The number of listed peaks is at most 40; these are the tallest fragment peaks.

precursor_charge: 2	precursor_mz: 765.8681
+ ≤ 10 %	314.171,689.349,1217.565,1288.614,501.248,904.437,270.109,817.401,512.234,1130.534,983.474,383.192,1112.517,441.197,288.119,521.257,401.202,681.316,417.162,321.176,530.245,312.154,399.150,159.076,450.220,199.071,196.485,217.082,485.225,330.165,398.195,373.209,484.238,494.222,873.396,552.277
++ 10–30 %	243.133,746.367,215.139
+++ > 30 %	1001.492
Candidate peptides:
1. LEASEPSAGPAAESSK [near certain, 99%]
Mods: none; Elemental formula: C63H103N17O27; Theoretical neutral mass: 1529.7209 Da; Bonds covered: 11 of 15; Organism: Sordaria macrospora; Precursor neutral mass: 1529.722 Da
Annotation: 1001.492 y11, 243.133 b2, 746.367 y8, 215.139 a2, 314.171 b3, 689.349 y7, 1217.565 y13, 1288.614 y14, 501.248 y11 2+, 904.437 y10, 270.109 int. EAS-H2O, 817.401 y9, 512.234 b5-H2O, 1130.534 y12, 983.474 y11-H2O, 383.192 b4-H2O, 1112.517 y12-H2O, 288.119 int. EAS, 521.257 y5, 401.202 b4, 417.162 int. EASE, 321.176 y3, 530.245 b5, 159.076 int. AS, 450.220 y4, 199.071 int. SE-H2O, 217.082 int. SE, 373.209 a4

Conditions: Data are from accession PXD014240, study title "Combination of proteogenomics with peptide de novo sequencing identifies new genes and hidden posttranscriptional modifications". Derived from Sordaria macrospora. Recorded for this sample: strain: R19027 (wild type); genotype: wild type; genome: PRJNA391581; material: mycelium; time: 7 days; medium: BMM liquid medium; method: trypsin digestion, pH 8. Digestion was done with trypsin.